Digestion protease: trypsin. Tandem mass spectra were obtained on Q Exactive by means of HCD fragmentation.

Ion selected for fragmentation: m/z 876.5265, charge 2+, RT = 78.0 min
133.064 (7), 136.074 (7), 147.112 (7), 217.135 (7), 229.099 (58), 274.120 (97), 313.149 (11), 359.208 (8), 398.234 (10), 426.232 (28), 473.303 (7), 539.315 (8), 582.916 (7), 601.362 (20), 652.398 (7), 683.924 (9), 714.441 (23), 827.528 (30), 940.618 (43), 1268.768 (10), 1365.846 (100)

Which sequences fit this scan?
  AAMLPTNIILLQNLVK (prob. 99%)

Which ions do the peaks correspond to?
{"147.112": "y1", "274.120": "b3", "313.149": "int PTN", "426.232": "int LPTN", "473.303": "y4", "539.315": "int PTNII", "601.362": "y5", "652.398": "int PTNIIL", "714.441": "y6", "827.528": "y7", "940.618": "y8", "1268.768": "y11", "1365.846": "y12"}

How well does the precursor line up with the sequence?
The expected m/z is 876.5262, making the error +0.3 ppm.

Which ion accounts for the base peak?
Identity of m/z 1365.846: y12 - the last 12 residues (PTNIILLQNLVK), charge 1+.

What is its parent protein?
Protein SDA1 (SDA1, P53313), residues 7 to 22.

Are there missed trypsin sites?
No missed sites.